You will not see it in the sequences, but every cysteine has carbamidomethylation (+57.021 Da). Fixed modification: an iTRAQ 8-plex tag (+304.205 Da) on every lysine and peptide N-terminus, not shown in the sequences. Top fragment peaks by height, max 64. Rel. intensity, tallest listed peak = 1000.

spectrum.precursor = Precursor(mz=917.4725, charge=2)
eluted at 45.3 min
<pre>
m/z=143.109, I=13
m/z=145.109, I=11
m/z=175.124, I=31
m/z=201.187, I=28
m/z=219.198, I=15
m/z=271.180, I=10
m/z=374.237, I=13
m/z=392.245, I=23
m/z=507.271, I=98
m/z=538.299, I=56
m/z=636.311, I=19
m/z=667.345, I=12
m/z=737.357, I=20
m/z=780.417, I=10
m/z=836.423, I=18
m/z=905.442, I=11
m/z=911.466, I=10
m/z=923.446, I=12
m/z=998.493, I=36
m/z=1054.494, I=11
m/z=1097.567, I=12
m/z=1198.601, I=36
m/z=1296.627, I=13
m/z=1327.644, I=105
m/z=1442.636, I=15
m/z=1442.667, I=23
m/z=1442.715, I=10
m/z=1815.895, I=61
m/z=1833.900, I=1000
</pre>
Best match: SDETVSMIESYLR
Match confidence: almost certain, 99%
Modifications: only the fixed ones; Precursor mass error: +9.4 ppm; Intensity explained: 31%; Organism: Arachis hypogaea
Interpreted peaks: 538.299: y4, 667.345: y5 +E, 780.417: y6 +I, 911.466: y7 +M, 998.493: y8 +S, 1097.567: y9 +V, 1198.601: y10 +T, 1327.644: y11 +E, 1442.667: y12 +D, 392.245: b1 +S, 507.271: b2 +D, 636.311: b3 +E, 737.357: b4 +T, 836.423: b5 +V, 923.446: b6 +S, 1054.494: b7 +M, 1296.627: b9 +IE, 271.180: y2-NH3, 905.442: b6-H2O

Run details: organism=Arachis hypogaea. Experimental condition: run type: fraction series; material: shell; extract: high-pH reversed-phase peptide fraction; itraq channels: mixed treatment conditions. Digestion enzyme: trypsin. Spectra from TripleTOF 5600.